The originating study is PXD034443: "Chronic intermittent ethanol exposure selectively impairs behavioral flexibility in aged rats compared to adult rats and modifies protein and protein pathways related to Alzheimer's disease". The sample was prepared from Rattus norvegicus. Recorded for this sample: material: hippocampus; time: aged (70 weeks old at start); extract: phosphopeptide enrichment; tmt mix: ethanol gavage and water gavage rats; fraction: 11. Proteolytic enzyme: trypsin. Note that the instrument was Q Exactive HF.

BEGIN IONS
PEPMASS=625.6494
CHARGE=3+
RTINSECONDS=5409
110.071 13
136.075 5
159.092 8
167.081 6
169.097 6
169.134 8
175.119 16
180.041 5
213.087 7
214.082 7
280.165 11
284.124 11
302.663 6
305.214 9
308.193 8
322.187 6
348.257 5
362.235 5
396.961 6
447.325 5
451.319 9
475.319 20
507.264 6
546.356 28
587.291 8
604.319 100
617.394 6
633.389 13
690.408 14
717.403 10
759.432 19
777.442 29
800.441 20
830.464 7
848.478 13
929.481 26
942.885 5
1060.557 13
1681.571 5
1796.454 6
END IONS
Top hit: (+304.21)-GLASGSAET(+79.97)LPANFR
Certainty: secure, 99%
Also possible: none
Chemical formula: C72[13C]7H129N20[15N]2O28P
Calculated mass: 1873.9260 Da
Error: +0.2 ppm
Explained intensity: 74%
Backbone bonds with an ion: 12 of 14
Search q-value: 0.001
Order not fixed by the main ion series: E8-T9, A12-N13
Marked peaks:
175.119 → y1
322.187 → y2
507.264 → y4
604.319 → y5
302.663 → y5++
717.403 → y6
362.235 → b1
475.319 → b2
546.356 → b3
633.389 → b4
690.408 → b5
777.442 → b6
848.478 → b7
587.291 → y5-NH3
800.441 → y7-H3PO4
929.481 → y8-H3PO4
759.432 → b6-H2O
830.464 → b7-H2O
1060.557 → b9-H3PO4
447.325 → a2
169.097 → internal PA
305.214 → cleaved tag